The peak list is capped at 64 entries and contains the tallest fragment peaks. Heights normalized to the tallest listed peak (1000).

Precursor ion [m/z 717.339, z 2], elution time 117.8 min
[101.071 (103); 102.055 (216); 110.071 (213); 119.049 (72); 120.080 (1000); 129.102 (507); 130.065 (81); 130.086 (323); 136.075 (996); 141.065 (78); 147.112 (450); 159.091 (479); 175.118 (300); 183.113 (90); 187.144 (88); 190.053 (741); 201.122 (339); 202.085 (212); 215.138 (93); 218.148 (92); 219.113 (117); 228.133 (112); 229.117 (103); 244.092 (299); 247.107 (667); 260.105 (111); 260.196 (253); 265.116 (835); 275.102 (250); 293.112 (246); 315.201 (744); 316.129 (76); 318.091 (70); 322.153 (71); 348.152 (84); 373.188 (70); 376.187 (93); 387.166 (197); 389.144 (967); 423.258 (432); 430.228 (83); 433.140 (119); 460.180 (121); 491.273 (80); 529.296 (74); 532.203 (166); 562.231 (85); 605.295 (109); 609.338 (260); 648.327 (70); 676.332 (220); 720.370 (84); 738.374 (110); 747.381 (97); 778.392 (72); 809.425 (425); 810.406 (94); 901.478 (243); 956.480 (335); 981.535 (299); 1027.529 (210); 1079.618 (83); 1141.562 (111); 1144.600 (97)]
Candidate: EYNAFAEWYLK
Estimated confidence: 99%
Also possible: nothing close
PTMs: none | Elemental formula: C70H92N14O19 | Calculated mass: 1432.6663 Da | Cleavages seen: 9 of 10 | Measured neutral mass: 1432.663 Da | Order not fixed by the main ion series: E1-Y2
Fragment matches:
[101.071 (103) = unknown; 102.055 (216) = a1; 110.071 (213) = unknown; 119.049 (72) = unknown; 120.080 (1000) = imm F; 129.102 (507) = y1-H2O; 130.065 (81) = unknown; 130.086 (323) = y1-NH3; 136.075 (996) = imm Y; 141.065 (78) = unknown; 147.112 (450) = y1; 159.091 (479) = imm W; 175.118 (300) = unknown; 183.113 (90) = unknown; 187.144 (88) = unknown; 190.053 (741) = unknown; 201.122 (339) = unknown; 202.085 (212) = unknown; 215.138 (93) = unknown; 218.148 (92) = unknown; 219.113 (117) = internal AF; 228.133 (112) = unknown; 229.117 (103) = unknown; 244.092 (299) = unknown; 247.107 (667) = unknown; 260.105 (111) = unknown; 260.196 (253) = y2; 265.116 (835) = a2; 275.102 (250) = b2-H2O; 293.112 (246) = b2; 315.201 (744) = unknown; 316.129 (76) = internal EW; 318.091 (70) = unknown; 322.153 (71) = unknown; 348.152 (84) = internal FAE; 373.188 (70) = unknown; 376.187 (93) = unknown; 387.166 (197) = internal AEW; 389.144 (967) = b3-H2O; 423.258 (432) = y3; 430.228 (83) = unknown; 433.140 (119) = unknown; 460.180 (121) = b4-H2O; 491.273 (80) = unknown; 529.296 (74) = unknown; 532.203 (166) = unknown; 562.231 (85) = unknown; 605.295 (109) = unknown; 609.338 (260) = y4; 648.327 (70) = unknown; 676.332 (220) = unknown; 720.370 (84) = y5-H2O; 738.374 (110) = y5; 747.381 (97) = unknown; 778.392 (72) = unknown; 809.425 (425) = y6; 810.406 (94) = unknown; 901.478 (243) = unknown; 956.480 (335) = y7; 981.535 (299) = unknown; 1027.529 (210) = y8; 1079.618 (83) = unknown; 1141.562 (111) = y9; 1144.600 (97) = unknown]

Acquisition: The sample originates from Mytilus edulis. Sample conditions: material: digestive gland mitochondria; extract: phosphoprotein enrichment; treatment: hypoxia-reoxygenation (10 min anoxia, 15 min reoxygenation). Digestion of the proteins employed trypsin. Data acquired on Q Exactive.